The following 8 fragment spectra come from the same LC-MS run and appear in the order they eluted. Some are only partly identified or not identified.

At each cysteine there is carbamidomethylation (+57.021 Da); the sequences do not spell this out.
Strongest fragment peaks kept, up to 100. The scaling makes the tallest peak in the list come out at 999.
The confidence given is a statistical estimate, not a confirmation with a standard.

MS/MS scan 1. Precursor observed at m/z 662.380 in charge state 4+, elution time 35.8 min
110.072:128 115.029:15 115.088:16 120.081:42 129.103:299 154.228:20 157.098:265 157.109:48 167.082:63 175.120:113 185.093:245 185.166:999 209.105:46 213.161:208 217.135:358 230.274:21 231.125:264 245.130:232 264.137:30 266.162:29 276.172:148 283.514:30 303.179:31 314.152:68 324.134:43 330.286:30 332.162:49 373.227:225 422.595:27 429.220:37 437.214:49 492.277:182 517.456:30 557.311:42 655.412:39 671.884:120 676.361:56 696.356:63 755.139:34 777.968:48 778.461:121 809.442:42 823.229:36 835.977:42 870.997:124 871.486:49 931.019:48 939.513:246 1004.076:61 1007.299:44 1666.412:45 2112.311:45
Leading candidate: VIPSPFKHADIVTTTTHKTLRGAR (prob. 90%)
Monoisotopic mass: 2645.4766 Da
Bonds covered: 8 of 23
Protein match: Serine hydroxymethyltransferase, mitochondrial (SHMT2, P34897)
Assignments: y_1 at 175.120; y_3 at 303.179; y_12^2 at 671.884; y_14^2 at 777.968; y_15^3 at 557.311; y_16^2 at 870.997; y_17^2 at 939.513; b_2 at 213.161; y_1-18 at 157.109; y_6-18 at 655.412; y_17-17^2 at 931.019; a_2 at 185.166; SPF-18 internal at 314.152; HAD internal at 324.134; SPF internal at 332.162; PFK internal at 373.227; HADI internal at 437.214; PFKHAD internal at 696.356; Imm-H at 110.072; Imm-F at 120.081

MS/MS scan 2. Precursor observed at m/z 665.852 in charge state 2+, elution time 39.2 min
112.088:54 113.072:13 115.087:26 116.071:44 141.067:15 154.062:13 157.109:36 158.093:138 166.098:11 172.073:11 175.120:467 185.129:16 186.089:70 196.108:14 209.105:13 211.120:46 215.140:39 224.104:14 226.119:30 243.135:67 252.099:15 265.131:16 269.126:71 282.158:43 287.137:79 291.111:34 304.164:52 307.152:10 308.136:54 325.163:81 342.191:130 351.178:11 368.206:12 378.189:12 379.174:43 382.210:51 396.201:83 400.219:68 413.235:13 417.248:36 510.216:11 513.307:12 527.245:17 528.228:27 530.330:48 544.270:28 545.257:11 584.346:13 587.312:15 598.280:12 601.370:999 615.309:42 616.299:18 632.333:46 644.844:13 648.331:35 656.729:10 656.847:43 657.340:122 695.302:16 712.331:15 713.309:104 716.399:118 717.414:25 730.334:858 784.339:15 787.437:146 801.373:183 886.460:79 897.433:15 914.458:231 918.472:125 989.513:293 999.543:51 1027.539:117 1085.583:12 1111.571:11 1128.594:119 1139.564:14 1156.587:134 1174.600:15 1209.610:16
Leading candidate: NARAMADALLER (prob. 99%)
Monoisotopic mass: 1329.6823 Da
Bonds covered: 10 of 11
Protein match: Serine hydroxymethyltransferase, mitochondrial (SHMT2, P34897)
Assignments: y_1 at 175.120; y_2 at 304.164; y_3 at 417.248; y_4 at 530.330; y_5 at 601.370; y_6 at 716.399; y_7 at 787.437; y_8 at 918.472; y_9 at 989.513; b_2 at 186.089; b_3 at 342.191; b_5 at 544.270; b_6 at 615.309; b_7 at 730.334; b_8 at 801.373; b_9 at 914.458; b_10 at 1027.539; b_11 at 1156.587; y_1-18 at 157.109; y_2-17 at 287.137; y_3-17 at 400.219; y_4-17 at 513.307; y_5-17 at 584.346; y_10-17 at 1128.594; b_3-17 at 325.163; b_4-17 at 396.201; b_5-17 at 527.245; b_6-17 at 598.280; b_7-18 at 712.331; b_7-17 at 713.309; b_8-17 at 784.339; b_9-17 at 897.433; b_11-17 at 1139.564; a_2 at 158.093; a_6 at 587.312; a_9 at 886.460; a_10 at 999.543; p-18^2 at 656.847; p-17^2 at 657.340; AL internal at 185.129; LE-28 internal at 215.140; LE internal at 243.135; Imm-R-17 at 112.088

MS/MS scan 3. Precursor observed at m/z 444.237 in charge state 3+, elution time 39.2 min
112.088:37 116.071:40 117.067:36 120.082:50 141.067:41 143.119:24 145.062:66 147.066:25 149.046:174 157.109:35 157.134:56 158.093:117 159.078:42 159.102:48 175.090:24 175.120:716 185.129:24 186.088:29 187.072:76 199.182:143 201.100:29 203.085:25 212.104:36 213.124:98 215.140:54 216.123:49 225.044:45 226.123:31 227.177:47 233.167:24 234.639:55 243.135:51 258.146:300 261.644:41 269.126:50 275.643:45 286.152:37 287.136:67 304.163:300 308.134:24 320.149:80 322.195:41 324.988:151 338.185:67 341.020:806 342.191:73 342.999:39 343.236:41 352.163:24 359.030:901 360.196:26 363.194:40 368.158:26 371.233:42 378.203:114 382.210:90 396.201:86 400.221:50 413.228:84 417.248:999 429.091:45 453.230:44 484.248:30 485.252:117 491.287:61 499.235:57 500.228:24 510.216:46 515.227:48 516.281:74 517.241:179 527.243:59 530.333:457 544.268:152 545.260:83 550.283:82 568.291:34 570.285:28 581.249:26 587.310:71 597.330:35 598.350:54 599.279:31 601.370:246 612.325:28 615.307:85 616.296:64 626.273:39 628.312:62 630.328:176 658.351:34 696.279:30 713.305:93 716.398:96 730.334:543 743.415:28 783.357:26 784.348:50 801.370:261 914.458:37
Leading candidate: NARAMADALLER (prob. 99%)
Monoisotopic mass: 1329.6823 Da
Bonds covered: 10 of 11
Protein match: Serine hydroxymethyltransferase, mitochondrial (SHMT2, P34897)
Assignments: y_1 at 175.120; y_2 at 304.163; y_3 at 417.248; y_4 at 530.333; y_5 at 601.370; y_6 at 716.398; b_2 at 186.088; b_3 at 342.191; b_4 at 413.228; b_5 at 544.268; b_6 at 615.307; b_7 at 730.334; b_8 at 801.370; b_9 at 914.458; y_1-18 at 157.109; y_2-18 at 286.152; y_2-17 at 287.136; y_3-17 at 400.221; b_4-17 at 396.201; b_5-17 at 527.243; b_7-17 at 713.305; b_8-18 at 783.357; b_8-17 at 784.348; b_11-17^2 at 570.285; a_2 at 158.093; a_6 at 587.310; AL-28 internal at 157.134; AD-28 internal at 159.078; AM-28 internal at 175.090; AL internal at 185.129; AD internal at 187.072; LL-28 internal at 199.182; AM internal at 203.085; LE-28 internal at 215.140; LL internal at 227.177; LE internal at 243.135; Imm-R-17 at 112.088

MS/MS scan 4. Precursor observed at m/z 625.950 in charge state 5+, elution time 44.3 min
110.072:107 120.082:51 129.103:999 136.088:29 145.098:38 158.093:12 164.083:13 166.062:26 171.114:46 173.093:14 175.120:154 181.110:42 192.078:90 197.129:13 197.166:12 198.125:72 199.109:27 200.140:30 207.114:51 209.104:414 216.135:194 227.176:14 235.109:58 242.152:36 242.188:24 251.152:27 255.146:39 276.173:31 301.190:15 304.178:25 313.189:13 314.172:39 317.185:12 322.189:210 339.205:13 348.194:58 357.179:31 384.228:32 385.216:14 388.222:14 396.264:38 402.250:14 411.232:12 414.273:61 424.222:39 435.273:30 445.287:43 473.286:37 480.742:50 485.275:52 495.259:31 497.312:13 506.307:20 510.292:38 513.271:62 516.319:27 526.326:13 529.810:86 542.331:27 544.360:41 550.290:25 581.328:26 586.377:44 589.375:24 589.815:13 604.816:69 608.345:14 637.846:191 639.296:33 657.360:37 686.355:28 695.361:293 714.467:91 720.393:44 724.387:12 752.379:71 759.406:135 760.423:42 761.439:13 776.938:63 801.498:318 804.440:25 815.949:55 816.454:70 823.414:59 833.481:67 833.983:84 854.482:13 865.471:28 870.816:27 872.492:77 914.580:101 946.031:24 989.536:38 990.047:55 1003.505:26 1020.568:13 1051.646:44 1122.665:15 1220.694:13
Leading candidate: SKTAKLQDFKSFLLKDSETSQRLANLR via the M+1 peak (prob. 90%)
Monoisotopic mass: 3123.7040 Da
Bonds covered: 18 of 26
Protein match: Serine hydroxymethyltransferase, mitochondrial (SHMT2, P34897)
Assignments: y_1 at 175.120; y_3 at 402.250; y_4 at 473.286; y_5 at 586.377; y_9^2 at 529.810; y_11^2 at 637.846; y_12^2 at 695.361; y_13^2 at 759.406; y_14^2 at 815.949; y_16^2 at 946.031; y_17^2 at 989.536; y_26^5 at 608.345; b_2 at 216.135; b_3 at 317.185; b_4 at 388.222; b_5 at 516.319; b_8 at 872.492; b_9^2 at 510.292; y_1-17 at 158.093; y_3-17 at 385.216; y_12-18^2 at 686.355; b_2-18 at 198.125; b_2-17 at 199.109; b_8-18 at 854.482; KTA internal at 301.190; SFL internal at 348.194; LQD internal at 357.179; TAKL internal at 414.273; KLQD internal at 485.275; Imm-F at 120.082; y_14^2 iso1 at 816.454

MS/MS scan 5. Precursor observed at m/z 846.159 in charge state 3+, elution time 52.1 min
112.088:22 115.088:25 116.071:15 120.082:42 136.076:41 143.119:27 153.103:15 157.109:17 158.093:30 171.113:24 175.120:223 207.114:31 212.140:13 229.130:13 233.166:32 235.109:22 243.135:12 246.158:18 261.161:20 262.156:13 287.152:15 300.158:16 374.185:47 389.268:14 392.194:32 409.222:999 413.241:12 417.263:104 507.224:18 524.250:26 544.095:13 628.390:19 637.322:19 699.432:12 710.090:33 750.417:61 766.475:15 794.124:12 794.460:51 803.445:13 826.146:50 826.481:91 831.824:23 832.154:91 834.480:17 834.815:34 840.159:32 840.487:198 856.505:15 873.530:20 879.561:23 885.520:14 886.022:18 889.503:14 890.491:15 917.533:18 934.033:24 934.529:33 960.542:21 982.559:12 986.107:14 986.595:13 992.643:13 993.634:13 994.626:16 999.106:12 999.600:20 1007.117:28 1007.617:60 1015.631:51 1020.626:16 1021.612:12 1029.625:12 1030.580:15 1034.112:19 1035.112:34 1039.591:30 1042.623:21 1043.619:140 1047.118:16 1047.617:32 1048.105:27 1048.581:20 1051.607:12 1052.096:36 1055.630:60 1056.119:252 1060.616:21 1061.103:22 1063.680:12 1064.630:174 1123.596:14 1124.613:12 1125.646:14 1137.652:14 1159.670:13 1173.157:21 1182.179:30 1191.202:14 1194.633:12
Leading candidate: LFRPRLIIAGTSAYARLIDYAR (prob. 90%)
Monoisotopic mass: 2535.4438 Da
Bonds covered: 8 of 21
Protein match: Serine hydroxymethyltransferase, mitochondrial (SHMT2, P34897)
Assignments: y_1 at 175.120; y_2 at 246.158; y_3 at 409.222; y_4 at 524.250; y_6 at 750.417; y_17^2 at 934.033; y_19^2 at 1060.616; b_2 at 261.161; b_3 at 417.263; b_18^2 at 1007.117; b_19^2 at 1064.630; y_1-18 at 157.109; y_1-17 at 158.093; y_2-17 at 229.130; y_3-17 at 392.194; y_4-17 at 507.224; y_7-17 at 889.503; y_9-17 at 1123.596; y_10-17 at 1194.633; y_19-18^2 at 1051.607; y_19-17^2 at 1052.096; b_6-17 at 766.475; b_7-17 at 879.561; b_8-17 at 992.643; b_9-17 at 1063.680; b_16-17^2 at 885.520; b_19-18^2 at 1055.630; b_19-17^2 at 1056.119; b_20-17^2 at 1137.652; b_21-17^2 at 1173.157; a_2 at 233.166; a_3 at 389.268; p-18^3 at 840.159; p-17^3 at 840.487; AY-28 internal at 207.114; AY internal at 235.109; Imm-R-17 at 112.088; Imm-F at 120.082; Imm-Y at 136.076; b_16-17^2 iso1 at 886.022; y_17^2 iso1 at 934.529; b_18^2 iso1 at 1007.617

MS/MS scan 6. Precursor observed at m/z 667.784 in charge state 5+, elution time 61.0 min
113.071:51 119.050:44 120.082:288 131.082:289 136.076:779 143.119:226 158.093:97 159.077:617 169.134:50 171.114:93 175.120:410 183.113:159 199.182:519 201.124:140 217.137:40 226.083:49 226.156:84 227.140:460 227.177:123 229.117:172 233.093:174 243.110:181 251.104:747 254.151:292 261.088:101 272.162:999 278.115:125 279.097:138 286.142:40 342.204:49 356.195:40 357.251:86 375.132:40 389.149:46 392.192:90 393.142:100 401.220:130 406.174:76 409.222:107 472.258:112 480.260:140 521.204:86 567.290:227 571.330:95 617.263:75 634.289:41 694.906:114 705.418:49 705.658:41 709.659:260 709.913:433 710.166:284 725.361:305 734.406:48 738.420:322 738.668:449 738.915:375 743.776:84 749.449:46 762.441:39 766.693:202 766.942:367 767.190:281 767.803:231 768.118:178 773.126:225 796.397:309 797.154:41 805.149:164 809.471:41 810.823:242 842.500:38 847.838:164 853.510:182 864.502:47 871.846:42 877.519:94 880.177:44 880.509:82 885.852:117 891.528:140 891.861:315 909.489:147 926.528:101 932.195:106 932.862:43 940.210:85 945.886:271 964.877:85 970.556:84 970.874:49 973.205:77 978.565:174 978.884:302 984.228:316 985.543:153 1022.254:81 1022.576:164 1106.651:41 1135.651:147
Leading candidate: TGLIDYNQLALTARLFRPRLIIAGTSAYAR (prob. 99%)
Monoisotopic mass: 3333.8674 Da
Bonds covered: 19 of 29
Protein match: Serine hydroxymethyltransferase, mitochondrial (SHMT2, P34897)
Assignments: y_1 at 175.120; y_3 at 409.222; y_4 at 480.260; y_5 at 567.290; y_7 at 725.361; y_8 at 796.397; y_9 at 909.489; y_10 at 1022.576; y_11 at 1135.651; y_13^2 at 694.906; y_20^3 at 749.449; y_21^3 at 773.126; y_22^3 at 810.823; y_23^3 at 853.510; y_24^3 at 891.528; y_25^3 at 945.886; y_26^3 at 984.228; b_2 at 159.077; b_3 at 272.162; b_21^3 at 809.471; y_1-17 at 158.093; y_3-17 at 392.192; b_3-18 at 254.151; a_2 at 131.082; LID internal at 342.204; NQL internal at 356.195; DYN internal at 393.142; YNQ internal at 406.174; DYNQ internal at 521.204; Imm-F at 120.082; Imm-Y at 136.076; y_24^3 iso1 at 891.861

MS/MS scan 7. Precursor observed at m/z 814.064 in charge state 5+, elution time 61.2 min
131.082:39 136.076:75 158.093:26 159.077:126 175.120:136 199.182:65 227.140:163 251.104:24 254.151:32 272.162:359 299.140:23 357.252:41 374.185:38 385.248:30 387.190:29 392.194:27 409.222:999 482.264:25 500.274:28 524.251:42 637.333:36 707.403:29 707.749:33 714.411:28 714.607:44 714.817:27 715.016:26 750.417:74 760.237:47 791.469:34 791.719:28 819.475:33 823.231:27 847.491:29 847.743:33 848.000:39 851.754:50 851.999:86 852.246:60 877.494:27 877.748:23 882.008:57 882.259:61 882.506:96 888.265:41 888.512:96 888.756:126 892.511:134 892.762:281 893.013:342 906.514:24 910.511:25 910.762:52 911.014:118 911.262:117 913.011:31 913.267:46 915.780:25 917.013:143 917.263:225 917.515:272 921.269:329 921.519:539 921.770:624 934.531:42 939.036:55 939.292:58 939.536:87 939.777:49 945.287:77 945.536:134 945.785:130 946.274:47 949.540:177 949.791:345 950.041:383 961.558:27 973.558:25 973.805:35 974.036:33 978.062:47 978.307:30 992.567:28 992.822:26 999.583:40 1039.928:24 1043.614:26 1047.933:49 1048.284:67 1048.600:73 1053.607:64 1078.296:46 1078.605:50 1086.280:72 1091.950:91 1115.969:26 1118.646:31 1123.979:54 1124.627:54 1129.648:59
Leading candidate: TGLIDYNQLALTARLFRPRLIIAGTSAYARLIDYAR (prob. 90%)
Monoisotopic mass: 4065.2640 Da
Bonds covered: 12 of 35
Protein match: Serine hydroxymethyltransferase, mitochondrial (SHMT2, P34897)
Assignments: y_1 at 175.120; y_3 at 409.222; y_4 at 524.251; y_5 at 637.333; y_6 at 750.417; y_7 at 906.514; y_16^2 at 877.494; y_19^3 at 707.403; b_2 at 159.077; b_3 at 272.162; b_4 at 385.248; b_5 at 500.274; y_1-17 at 158.093; y_3-17 at 392.194; y_7-18 at 888.512; y_20-18^2 at 1129.648; b_3-18 at 254.151; b_5-18 at 482.264; a_2 at 131.082; a_4 at 357.252; Imm-Y at 136.076

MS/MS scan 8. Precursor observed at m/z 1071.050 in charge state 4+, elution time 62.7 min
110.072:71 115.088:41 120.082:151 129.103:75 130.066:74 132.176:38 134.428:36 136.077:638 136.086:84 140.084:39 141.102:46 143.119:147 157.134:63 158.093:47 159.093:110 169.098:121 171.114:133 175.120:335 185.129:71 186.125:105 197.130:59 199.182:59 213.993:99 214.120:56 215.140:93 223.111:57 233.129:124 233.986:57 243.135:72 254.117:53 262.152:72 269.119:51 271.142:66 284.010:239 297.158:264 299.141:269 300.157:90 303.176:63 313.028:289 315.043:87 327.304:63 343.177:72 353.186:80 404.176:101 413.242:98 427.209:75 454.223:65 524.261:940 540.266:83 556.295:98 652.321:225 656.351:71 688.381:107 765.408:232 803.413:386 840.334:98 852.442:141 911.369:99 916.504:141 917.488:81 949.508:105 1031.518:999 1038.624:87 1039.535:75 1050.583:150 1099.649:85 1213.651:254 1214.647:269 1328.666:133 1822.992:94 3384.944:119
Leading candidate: RALEAFDLDPAQWGVNVQPYSGSPANLAVYTALLQPHDR via the M+1 peak (prob. 80%) or RALEAFDLDPAQ(deam)WGVNVQPYSGSPANLAVYTALLQPHDR (prob. 5%)
The 1 Da shift has two readings: isotope or deamidation.
Protein match: Serine hydroxymethyltransferase, mitochondrial (SHMT2, P34897)
Assignments (top candidate): y_1 at 175.120; y_3 at 427.209; y_4 at 524.261; y_5 at 652.321; y_6 at 765.408; y_9 at 1050.583; y_10 at 1213.651; b_6 at 688.381; b_7 at 803.413; b_8 at 916.504; b_9 at 1031.518; y_1-17 at 158.093; y_4-17^2 at 254.117; b_5-18^2 at 262.152; PA-28 internal at 141.102; AV-28 internal at 143.119; AL-28 internal at 157.134; PA internal at 169.098; AV internal at 171.114; AL internal at 185.129; VN-28 internal at 186.125; VN internal at 214.120; LE-28 internal at 215.140; LE internal at 243.135; GVN internal at 271.142; PAQ internal at 297.158; WGV internal at 343.177; Imm-H at 110.072; Imm-F at 120.082; Imm-Y at 136.077; Imm-W at 159.093; y_10 iso1 at 1214.647

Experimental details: Taxonomy: Homo sapiens. Cleaved with trypsin. Acquired with HCD fragmentation.